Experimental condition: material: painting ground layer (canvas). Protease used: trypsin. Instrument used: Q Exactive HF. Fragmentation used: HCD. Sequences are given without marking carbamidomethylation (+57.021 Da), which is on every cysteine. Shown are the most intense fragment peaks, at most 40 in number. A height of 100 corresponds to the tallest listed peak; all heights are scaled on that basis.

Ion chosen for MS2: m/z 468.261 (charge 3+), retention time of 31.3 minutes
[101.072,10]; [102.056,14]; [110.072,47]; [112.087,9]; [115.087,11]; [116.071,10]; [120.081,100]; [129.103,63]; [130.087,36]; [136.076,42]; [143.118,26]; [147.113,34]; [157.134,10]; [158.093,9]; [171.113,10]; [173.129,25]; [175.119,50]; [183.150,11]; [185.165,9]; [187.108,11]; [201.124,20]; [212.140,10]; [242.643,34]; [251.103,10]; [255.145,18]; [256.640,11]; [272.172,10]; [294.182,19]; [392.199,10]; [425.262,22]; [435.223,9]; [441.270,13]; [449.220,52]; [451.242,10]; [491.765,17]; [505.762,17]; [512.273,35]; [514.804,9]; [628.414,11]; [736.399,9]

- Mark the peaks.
  y1 (147.113), y2 (294.182), b4 (512.273), b4²⁺ (256.640), b7²⁺ (392.199), b8²⁺ (449.220), b9²⁺ (505.762), y1-H2O (129.103), y1-NH3 (130.087), Imm-H (110.072), Imm-R-NH3 (112.087), Imm-F (120.081)

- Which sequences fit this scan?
  ARFHVGDNLVFK (prob. 0.99)

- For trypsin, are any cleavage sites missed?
  The count is 1, after R2.

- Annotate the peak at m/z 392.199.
  At m/z 392.199: b7²⁺, corresponding to the first 7 residues (ARFHVGD), charge 2+.

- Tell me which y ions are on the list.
  y1 and y2.

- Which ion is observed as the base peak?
  The ion Imm-F accounts for m/z 120.081: the immonium ion of phenylalanine.